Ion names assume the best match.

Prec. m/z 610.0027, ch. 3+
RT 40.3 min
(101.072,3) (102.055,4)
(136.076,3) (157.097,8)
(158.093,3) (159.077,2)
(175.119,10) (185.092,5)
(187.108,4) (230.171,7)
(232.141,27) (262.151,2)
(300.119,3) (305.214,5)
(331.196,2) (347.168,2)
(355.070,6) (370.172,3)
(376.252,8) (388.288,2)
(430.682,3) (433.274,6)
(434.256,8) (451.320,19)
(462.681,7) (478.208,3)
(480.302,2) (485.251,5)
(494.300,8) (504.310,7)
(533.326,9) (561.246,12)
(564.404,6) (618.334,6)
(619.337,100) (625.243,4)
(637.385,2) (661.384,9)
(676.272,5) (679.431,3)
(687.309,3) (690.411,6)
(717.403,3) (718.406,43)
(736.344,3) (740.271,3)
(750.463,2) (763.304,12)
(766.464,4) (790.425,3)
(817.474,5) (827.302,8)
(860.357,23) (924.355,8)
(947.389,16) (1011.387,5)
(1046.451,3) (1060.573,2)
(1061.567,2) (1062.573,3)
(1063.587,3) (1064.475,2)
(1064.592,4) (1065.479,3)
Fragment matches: 451.320 -> y1, 564.404 -> y2, 679.431 -> y3, 766.464 -> y4, 434.256 -> b1, 533.326 -> b2, 661.384 -> b3, 790.425 -> b4, 101.072 -> imm. Q, 102.055 -> imm. E, 305.214 -> whole tag
Proposed peptides:
#1 [+304.2071]-EVQEGGSASDLK[+304.2071], probable
Chemical formula: C65[13C]14H132N16[15N]4O28
Share of listed intensity explained: 14%
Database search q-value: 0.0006
Order taken from the database: G5-A8
Probable co-eluting peptide: [+304.2071]-AGADVVSPSDM[+15.9949]MDGR, 3+, precursor 609.96. Ions: 175.119 -> y1, 232.141 -> y2, 347.168 -> y3, 433.274 -> b2, 478.208 -> y4, 504.310 -> b3, 619.337 -> b4, 625.243 -> y5, 718.406 -> b5, 740.271 -> y6, 817.474 -> b6, 827.302 -> y7, 924.355 -> y8, 1011.387 -> y9

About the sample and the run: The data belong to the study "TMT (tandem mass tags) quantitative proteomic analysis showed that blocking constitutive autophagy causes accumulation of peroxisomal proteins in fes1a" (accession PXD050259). This sample is of Arabidopsis thaliana origin. Recorded for this sample: material: seedlings; medium: MS solid medium. Proteolysis: trypsin. Instrument and fragmentation method: Q Exactive HF, HCD.